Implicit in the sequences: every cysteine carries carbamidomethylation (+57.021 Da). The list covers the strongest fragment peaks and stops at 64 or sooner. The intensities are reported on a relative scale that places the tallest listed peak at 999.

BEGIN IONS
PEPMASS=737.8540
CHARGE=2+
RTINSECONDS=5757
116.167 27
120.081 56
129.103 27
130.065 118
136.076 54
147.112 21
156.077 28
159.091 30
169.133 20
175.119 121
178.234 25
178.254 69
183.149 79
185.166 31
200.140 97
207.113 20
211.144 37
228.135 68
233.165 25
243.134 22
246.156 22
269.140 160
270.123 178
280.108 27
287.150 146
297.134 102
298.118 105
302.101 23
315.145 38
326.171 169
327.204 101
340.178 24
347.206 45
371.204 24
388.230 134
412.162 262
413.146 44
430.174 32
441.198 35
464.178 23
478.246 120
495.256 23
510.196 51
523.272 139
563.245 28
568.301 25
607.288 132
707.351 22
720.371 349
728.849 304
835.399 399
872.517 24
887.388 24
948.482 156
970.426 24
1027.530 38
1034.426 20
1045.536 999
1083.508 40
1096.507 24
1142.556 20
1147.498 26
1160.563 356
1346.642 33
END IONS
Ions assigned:
175.119,y1 +R
246.156,y2 +A
347.206,y3 +T
478.246,y4 +M
607.288,y5 +E
720.371,y6 +L
835.399,y7 +D
948.482,y8 +L
1045.536,y9 +P
523.272,y9^2
1160.563,y10 +D
1346.642,y11 +W
315.145,b2 +QW
430.174,b3 +D
1027.530,y9-H2O
1142.556,y10-H2O
297.134,b2-H2O
298.118,b2-NH3
412.162,b3-H2O
413.146,b3-NH3
510.196,b4-NH3
287.150,a2
728.849,prec-H2O^2
183.149,int PL-CO
211.144,int PL
243.134,int LE
326.171,int DPL
441.198,int DPLD
568.301,int PLDLE
159.091,imm W
First choice: QWDPLDLEMTAR, probability 0.99
Modifications: none
Calculated mass: 1473.6922 Da
Explained intensity: 73%
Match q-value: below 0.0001
Neutral mass: 1473.693 Da

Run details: Organism(s): Moorella thermoacetica ATCC 39073. Sample details: strain: ATCC 39073. The digestion used trypsin. The spectra come from Orbitrap Fusion Lumos, and fragmentation was by HCD.